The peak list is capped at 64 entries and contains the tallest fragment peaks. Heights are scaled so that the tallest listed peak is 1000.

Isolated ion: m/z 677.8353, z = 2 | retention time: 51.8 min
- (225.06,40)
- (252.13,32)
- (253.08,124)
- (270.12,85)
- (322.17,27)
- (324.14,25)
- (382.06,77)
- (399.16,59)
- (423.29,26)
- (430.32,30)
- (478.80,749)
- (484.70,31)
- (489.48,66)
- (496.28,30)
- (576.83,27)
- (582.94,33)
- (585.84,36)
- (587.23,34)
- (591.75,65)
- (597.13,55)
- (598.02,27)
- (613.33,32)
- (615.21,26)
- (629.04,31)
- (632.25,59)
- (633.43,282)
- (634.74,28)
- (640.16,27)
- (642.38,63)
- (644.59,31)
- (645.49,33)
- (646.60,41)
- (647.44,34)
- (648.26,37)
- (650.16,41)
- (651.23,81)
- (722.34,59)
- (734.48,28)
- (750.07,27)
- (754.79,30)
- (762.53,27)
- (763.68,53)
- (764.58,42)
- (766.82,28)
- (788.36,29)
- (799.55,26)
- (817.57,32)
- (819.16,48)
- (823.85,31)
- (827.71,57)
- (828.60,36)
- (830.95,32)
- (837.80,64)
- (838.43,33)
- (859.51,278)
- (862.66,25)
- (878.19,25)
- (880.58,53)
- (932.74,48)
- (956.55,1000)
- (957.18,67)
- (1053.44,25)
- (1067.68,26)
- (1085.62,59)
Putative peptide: (+57.02)-DPEPPEPLTFR (confidence 0.55) or D(+57.02)PEPPEPLTFR (confidence 0.35)
The doubt is over which residue is modified.
Measured neutral mass: 1353.656 Da
Identified fragments for the leading candidate: 956.55: y8, 478.80: y8²⁺, 633.43: y5, 859.51: y7, 253.08: b2-NH3, 270.12: b2, 399.16: b3, 1085.62: y9, 722.34: b6, 252.13: b2-H2O, 496.28: b4, 322.17: y2, 762.53: y6, 423.29: y3, 1067.68: y9-H2O

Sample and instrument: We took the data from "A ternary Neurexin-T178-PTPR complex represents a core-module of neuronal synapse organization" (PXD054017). Species in the dataset: Mus musculus and Rattus norvegicus. Sample details: material: brain membrane fraction; treatment: affinity purification with anti-RTN4R; method: Orbitrap Elite, CID top10. Proteolytic enzyme: trypsin. The fragment scans are low resolution (about ±0.5 m/z).